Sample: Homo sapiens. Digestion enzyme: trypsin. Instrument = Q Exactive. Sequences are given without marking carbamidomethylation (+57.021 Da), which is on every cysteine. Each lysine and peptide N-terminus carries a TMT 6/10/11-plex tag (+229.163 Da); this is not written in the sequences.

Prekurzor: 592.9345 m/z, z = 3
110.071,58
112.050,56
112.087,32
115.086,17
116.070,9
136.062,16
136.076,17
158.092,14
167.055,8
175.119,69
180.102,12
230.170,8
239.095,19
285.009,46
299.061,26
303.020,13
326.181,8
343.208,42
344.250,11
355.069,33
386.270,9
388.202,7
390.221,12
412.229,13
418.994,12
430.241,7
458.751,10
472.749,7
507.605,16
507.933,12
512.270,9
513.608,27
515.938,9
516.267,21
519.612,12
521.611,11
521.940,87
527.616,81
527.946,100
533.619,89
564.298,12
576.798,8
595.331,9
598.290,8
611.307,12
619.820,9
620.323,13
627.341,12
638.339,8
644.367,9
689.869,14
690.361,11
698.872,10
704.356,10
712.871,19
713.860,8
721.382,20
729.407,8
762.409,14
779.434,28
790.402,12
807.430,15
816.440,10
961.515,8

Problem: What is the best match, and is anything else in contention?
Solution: RGGSGYHS[Phospho]RS[Phospho]PAR, firm

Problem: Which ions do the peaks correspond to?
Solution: imm. H = 110.071; imm. R-NH3 = 112.087; imm. Y = 136.076; y1-NH3 = 158.092; y1 = 175.119; tag ion = 230.170; y3-NH3 = 326.181; y3 = 343.208; b1 = 386.270; y4-H3PO4 = 412.229; b7 2+ = 472.749; b5-NH3 = 627.341; b5 = 644.367; a6 = 779.434; b6-NH3 = 790.402; b6 = 807.430

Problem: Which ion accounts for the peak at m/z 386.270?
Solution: For m/z 386.270, the assignment is b1: the first residue (R), charge 1+.

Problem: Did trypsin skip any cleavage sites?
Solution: The count is 2, after R1 and R9.